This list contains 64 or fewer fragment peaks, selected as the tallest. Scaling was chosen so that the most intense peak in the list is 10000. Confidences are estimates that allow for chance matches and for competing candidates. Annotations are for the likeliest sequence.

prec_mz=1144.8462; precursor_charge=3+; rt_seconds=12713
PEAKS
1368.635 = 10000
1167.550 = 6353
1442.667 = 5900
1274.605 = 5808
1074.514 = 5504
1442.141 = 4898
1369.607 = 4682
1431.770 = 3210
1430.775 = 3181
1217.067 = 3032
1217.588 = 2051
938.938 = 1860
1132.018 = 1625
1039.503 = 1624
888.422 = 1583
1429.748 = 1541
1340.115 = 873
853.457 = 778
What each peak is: 888.422 -> y(14)^2, 938.938 -> y(15)^2, 1039.503 -> y(8)-NH3, 1074.514 -> y(18)^2, 1132.018 -> y(19)^2, 1167.550 -> y(20)^2, 1217.067 -> y(21)^2, 1274.605 -> y(22)^2, 1340.115 -> y(23)^2, 1368.635 -> y(24)^2, 1442.141 -> y(25)^2
Suggested sequence: FSEDAFGMDVADASITPC[Carbamidomethyl]SEFVWRPEQGQR (probable)
PTMs: carbamidomethylation on C18; Molecular formula: C149H218N40O50S2; Calculated mass: 3431.5187 Da; Error: -0.6 ppm; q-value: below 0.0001; From protein: Lipoprotein (PP_1153, Q88NQ2); Protein positions: 32-61; Species: Pseudomonas putida

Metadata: Species sampled: Pseudomonas putida KT2440. Conditions of this sample: strain: PaW85 (KT2440 isogenic); material: whole cells; genotype: rluA deletion; medium: M9 glucose + casamino acids; time: mid-log phase. Cleaved with trypsin. Mass spectrometer used: LTQ Orbitrap XL.